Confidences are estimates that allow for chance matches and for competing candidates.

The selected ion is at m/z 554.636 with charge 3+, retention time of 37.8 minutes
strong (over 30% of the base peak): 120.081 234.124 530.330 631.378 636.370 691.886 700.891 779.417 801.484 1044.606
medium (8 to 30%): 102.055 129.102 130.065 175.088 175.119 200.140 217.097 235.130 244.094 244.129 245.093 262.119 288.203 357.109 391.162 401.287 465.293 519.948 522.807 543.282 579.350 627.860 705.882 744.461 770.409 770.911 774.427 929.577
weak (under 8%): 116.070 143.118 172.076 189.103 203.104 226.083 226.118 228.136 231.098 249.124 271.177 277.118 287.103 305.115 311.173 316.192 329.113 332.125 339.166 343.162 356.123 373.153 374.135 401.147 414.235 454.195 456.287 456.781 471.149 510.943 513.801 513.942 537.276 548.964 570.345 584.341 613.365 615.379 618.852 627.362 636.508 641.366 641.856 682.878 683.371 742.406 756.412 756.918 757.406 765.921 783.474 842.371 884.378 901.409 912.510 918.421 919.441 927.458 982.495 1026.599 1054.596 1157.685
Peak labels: imm. E at 102.06, imm. F at 120.08, y1 at 175.12, int. NL-CO at 200.14, int. TE-CO at 203.10, int. EN-H2O at 226.08, int. NL at 228.14, int. TE at 231.10, a2 at 234.12, int. EN at 244.09, int. DK at 244.13, b2-NH3 at 245.09, int. FE-CO at 249.12, b2 at 262.12, y2-NH3 at 271.18, int. FE at 277.12, y2 at 288.20, y5++ at 316.19, int. NLD at 343.16, b3-H2O at 373.15, b3-NH3 at 374.14, b3 at 391.16, y3 at 401.29, int. LDKG at 414.24, y8-H2O++ at 456.29, y8-NH3++ at 456.78, y8++ at 465.29, y9-H2O++ at 513.80, y9++ at 522.81, y4 at 530.33, precursor-NH3+++ at 548.96, y10-H2O++ at 570.35, y10++ at 579.35, y5-H2O at 613.37, y11-H2O++ at 627.36, y11-NH3++ at 627.86, y5 at 631.38, y11++ at 636.37, y12-H2O++ at 691.89, y12++ at 700.89, y6 at 744.46, y13++ at 774.43, y7-H2O at 783.47, y7 at 801.48, b8-NH3 at 901.41, y8 at 929.58, y9-H2O at 1026.60, y9 at 1044.61, y10 at 1157.69
Candidates: {"NFENLDKGLTEILR": "99%"}
Theoretical neutral mass: 1660.8784 Da
Matched intensity: 74%
Source protein: Demethylmenaquinone methyltransferase (menG, F0RB79)
Protein positions: 137-150
Taxon: Cellulophaga lytica
Precursor neutral mass: 1660.886 Da

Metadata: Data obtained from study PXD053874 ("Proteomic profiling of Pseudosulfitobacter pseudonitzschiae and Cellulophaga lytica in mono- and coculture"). Species listed for the study: Cellulophaga lytica and Pseudosulfitobacter pseudonitzschiae. Sample conditions: material: cells from agar colonies; medium: RMAR agar (1.2% agar). The enzyme used for digestion was trypsin. MS2 spectra: HCD, acquired on Orbitrap Exploris 480.